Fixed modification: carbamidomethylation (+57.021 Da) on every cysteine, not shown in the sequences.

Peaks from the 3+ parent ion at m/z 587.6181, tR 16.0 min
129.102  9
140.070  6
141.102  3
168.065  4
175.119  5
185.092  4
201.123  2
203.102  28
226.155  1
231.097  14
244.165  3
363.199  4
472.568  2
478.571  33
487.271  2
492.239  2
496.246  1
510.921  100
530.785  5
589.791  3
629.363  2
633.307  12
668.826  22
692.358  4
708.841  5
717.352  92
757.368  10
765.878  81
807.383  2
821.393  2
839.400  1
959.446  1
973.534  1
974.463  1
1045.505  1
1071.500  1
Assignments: 175.119 y_1 +R, 363.199 y_3 +ST, 492.239 y_4 +E, 692.358 y_6 +TV, 807.383 y_7 +D, 589.791 y_10^2 +TNR, 633.307 y_11^2 +S, 668.826 y_12^2 +A, 717.352 y_13^2 +P, 478.571 y_13^3, 765.878 y_14^2 +P, 510.921 y_14^3, 231.097 b_2 +TE, 708.841 y_13-17^2, 757.368 y_14-17^2, 821.393 y_15-18^2, 203.102 a_2, 201.123 internal TV
Peptide matches: {"TEPPASTNRDTVESTR": "99%"}
Elemental formula: C70H117N23O30
Precursor mass error: -0.7 ppm
Backbone bonds with an ion: 10 of 15
Stretches of unproven order: T1-E2, T7-R9, T11-V12, S14-T15

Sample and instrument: Taxon: Homo sapiens. The digesting enzyme was trypsin. The fragmentation method was HCD.